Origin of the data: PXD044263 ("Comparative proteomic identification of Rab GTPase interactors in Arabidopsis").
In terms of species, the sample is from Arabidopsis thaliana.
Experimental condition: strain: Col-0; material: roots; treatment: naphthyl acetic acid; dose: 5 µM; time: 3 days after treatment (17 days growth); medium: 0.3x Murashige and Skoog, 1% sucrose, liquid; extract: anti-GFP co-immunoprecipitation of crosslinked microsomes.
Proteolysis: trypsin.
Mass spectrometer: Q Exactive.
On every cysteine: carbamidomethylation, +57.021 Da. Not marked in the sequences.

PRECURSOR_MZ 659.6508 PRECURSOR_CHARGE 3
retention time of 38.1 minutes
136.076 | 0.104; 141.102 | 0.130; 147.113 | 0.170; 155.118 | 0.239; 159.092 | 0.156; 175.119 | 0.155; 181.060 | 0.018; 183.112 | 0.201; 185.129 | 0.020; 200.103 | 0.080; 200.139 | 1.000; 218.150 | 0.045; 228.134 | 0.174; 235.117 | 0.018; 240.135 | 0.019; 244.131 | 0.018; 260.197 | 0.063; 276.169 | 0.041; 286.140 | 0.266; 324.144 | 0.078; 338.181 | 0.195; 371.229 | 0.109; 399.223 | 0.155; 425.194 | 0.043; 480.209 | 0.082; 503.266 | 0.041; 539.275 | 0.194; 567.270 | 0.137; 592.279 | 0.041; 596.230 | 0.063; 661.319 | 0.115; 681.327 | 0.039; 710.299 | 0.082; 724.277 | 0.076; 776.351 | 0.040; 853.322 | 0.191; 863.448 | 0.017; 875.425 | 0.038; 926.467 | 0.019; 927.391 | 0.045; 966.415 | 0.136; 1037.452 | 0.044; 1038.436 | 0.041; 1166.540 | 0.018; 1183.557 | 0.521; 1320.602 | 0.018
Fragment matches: 147.113 y1 +K, 218.150 y2 +A, 926.467 y8, 1183.557 y10 +PC, 592.279 y10^2, 1320.602 y11 +H, 228.134 b2 +NI, 1166.540 y10-NH3, 200.139 a2, 185.129 internal IA, 235.117 internal HP, 244.131 internal AAT, 324.144 internal WH, 425.194 internal TWH, 159.092 Imm-W
Rank 1: NIAATWHPCSNHQEIAK 0.90
Modifications: only the fixed ones; Chemical formula: C85H129N27O26S; Precursor error: -0.9 ppm; Matched intensity: 43%; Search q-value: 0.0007; Precursor neutral mass: 1975.931 Da